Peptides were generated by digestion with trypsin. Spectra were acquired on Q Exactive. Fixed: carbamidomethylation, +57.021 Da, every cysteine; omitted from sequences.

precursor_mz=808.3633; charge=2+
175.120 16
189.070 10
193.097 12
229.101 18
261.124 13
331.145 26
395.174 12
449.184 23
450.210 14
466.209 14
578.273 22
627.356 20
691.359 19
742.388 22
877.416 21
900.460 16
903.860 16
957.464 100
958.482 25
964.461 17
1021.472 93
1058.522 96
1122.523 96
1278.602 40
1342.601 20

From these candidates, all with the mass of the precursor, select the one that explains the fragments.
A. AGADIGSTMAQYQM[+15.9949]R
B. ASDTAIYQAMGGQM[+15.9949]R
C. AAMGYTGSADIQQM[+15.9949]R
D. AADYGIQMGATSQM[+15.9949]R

Answer: C, AAMGYTGSADIQQM[+15.9949]R. b and y ions with a match: 2 for A, 3 for B, 10 for C and 2 for D.

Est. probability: 99%
Annotation: 175.120 -> y1 | 450.210 -> y3 | 578.273 -> y4 | 691.359 -> y5 | 877.416 -> y7 | 964.461 -> y8 | 1021.472 -> y9 | 1122.523 -> y10 | 1342.601 -> y12 | 331.145 -> b4 | 627.356 -> y5-CH4SO | 742.388 -> y6-CH4SO | 900.460 -> y8-CH4SO | 1058.522 -> y10-CH4SO | 1278.602 -> y12-CH4SO | 189.070 -> internal-MG